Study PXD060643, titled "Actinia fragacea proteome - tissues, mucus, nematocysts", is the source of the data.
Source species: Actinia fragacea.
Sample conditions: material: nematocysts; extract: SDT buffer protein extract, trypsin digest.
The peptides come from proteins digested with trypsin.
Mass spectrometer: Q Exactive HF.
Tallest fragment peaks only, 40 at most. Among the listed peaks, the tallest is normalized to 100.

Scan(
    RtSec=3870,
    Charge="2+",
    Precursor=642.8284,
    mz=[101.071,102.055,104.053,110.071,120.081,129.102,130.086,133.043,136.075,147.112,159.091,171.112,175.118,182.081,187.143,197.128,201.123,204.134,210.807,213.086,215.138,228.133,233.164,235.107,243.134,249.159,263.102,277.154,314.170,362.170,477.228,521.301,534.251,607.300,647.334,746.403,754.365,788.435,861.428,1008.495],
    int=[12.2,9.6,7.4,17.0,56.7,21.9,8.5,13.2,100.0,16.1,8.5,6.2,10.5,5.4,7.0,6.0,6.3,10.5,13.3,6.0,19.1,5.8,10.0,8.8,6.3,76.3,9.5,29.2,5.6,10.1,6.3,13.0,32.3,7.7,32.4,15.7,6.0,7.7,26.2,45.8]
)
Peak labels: immonium E at 102.055, immonium F at 120.081, y1-H2O at 129.102, y1-NH3 at 130.086, immonium Y at 136.075, y1 at 147.112, int LG at 171.112, y2 at 204.134, int LGG at 228.133, int FD-CO at 235.107, a2 at 249.159, int FD at 263.102, b2 at 277.154, int FDV at 362.170, y5 at 477.228, y6 at 534.251, y7 at 647.334, y8 at 746.403, y9 at 861.428, y10 at 1008.495
Match: YLFDVLGGSEGK
Conf.: 0.99
Modifications: none
Chemical formula: C59H89N13O19
Error: +1.9 ppm
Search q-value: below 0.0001
Protein match: EIF-2-alpha kinase activator GCN1-like (LOC116287287, A0A6P8H2I4)
Position in protein: 325-336
Measured neutral mass: 1283.642 Da
Order taken from the database: Y1-L2, G8-E10